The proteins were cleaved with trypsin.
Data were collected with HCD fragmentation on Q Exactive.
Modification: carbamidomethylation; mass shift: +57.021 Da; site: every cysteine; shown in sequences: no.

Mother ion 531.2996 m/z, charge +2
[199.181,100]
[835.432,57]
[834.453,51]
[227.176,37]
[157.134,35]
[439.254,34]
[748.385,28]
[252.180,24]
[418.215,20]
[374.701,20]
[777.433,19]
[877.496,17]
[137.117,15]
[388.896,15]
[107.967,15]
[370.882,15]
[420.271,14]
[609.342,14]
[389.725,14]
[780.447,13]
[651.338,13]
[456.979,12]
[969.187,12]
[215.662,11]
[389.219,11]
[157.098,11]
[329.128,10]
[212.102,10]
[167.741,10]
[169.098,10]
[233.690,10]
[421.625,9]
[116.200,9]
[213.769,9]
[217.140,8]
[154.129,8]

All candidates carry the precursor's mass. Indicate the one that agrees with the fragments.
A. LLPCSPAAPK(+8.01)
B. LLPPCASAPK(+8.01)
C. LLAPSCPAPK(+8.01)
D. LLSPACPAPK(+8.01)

Choice D (LLSPACPAPK(+8.01)).

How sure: confident, 99%
Matched peaks: 252.180 y2 +PK(+8.01) | 420.271 y4 +PA | 651.338 y6 +AC | 748.385 y7 +P | 374.701 y7 2+ | 835.432 y8 +S | 418.215 y8 2+ | 227.176 b2 +LL | 137.117 y1-H2O | 199.181 a2 | 169.098 int PA | 329.128 int PAC